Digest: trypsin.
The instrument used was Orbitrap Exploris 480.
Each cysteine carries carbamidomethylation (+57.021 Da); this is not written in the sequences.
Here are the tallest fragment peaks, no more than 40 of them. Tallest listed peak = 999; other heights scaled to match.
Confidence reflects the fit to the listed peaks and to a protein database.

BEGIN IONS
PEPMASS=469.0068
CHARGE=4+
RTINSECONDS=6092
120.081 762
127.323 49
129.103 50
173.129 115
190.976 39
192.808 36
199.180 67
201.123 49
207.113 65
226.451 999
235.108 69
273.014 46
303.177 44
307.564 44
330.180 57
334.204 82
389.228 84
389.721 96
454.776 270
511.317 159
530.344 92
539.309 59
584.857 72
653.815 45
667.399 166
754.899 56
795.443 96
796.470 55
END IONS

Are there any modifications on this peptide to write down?
No, nothing to report.

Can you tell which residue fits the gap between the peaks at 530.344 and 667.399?
The gap is 137.055, which matches histidine (H), residue mass 137.059.

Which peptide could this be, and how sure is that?
FSLENNFLLQHNIRK
Posterior probability: 99%

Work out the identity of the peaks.
120.081 immonium F, 129.103 y1-H2O, 173.129 internal-SL-CO, 201.123 internal-SL, 207.113 a2, 235.108 b2, 330.180 b3-H2O, 334.204 y5 2+, 389.721 y6-NH3 2+, 454.776 y7 2+, 511.317 y8 2+, 530.344 y4, 584.857 y9 2+, 667.399 y5, 754.899 y12-NH3 2+

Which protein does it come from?
Signal transducer and activator of transcription 1-alpha/beta (STAT1, P42224), residues 71 to 85.

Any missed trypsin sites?
1 in total, after R14.

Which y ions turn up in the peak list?
y4, y5, y7, y8 and y9.

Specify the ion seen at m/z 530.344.
The signal at m/z 530.344 is annotated y4: the last 4 residues (NIRK), charge 1+.